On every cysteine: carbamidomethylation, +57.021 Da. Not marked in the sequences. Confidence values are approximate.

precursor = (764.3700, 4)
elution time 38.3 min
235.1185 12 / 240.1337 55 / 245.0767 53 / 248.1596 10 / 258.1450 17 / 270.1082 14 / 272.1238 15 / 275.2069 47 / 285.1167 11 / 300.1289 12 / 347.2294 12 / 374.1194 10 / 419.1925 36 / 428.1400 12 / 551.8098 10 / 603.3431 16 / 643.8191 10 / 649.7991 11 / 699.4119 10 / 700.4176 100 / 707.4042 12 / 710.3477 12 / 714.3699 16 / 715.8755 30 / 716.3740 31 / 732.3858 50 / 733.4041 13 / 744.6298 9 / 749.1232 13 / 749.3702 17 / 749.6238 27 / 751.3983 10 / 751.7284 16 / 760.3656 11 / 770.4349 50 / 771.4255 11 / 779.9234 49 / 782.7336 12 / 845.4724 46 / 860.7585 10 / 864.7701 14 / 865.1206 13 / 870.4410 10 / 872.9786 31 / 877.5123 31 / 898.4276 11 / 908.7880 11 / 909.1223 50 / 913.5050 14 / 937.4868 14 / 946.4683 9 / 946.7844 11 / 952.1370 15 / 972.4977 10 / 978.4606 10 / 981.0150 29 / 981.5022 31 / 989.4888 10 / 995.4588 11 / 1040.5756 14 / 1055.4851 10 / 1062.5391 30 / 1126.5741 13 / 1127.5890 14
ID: [+43.0058]-GTEDEVEKYSESVKEAQEKLEQAEKK (90%)
Molecular formula: C128H208N34O52
Mass error: -5.5 ppm
Bond coverage: 14 of 25
Protein match: Tropomyosin beta chain (TPM2, P07951)
Residues: 52-77
Taxon: Homo sapiens
Observed mass: 3053.451 Da
Stretches of unproven order: G1-E3, E5-E7, S12-V13, E15-Q17, E18-K19, Q22-E24
Fragment annotation:
- y2, 275.21
- int EDE, 374.12
- b4-H2O, 428.14
- y9 2+, 551.81
- y5, 603.34
- y6-H2O, 714.37
- y12 2+, 715.88
- y12 2+ M+1, 716.37
- y6, 732.39
- y19 3+, 751.40
- y19 3+ M+1, 751.73
- y13 2+, 779.92
- y7, 845.47
- y22 3+, 870.44
- y15 2+, 872.98
- y23 3+, 908.79
- y16 2+, 937.49
- y17-NH3 2+, 972.50
- y17 2+, 981.02
- y18 2+, 1062.54
- y19 2+, 1126.57

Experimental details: The biological material was derived from Homo sapiens. Protease for the digest: trypsin. Fragmentation = HCD.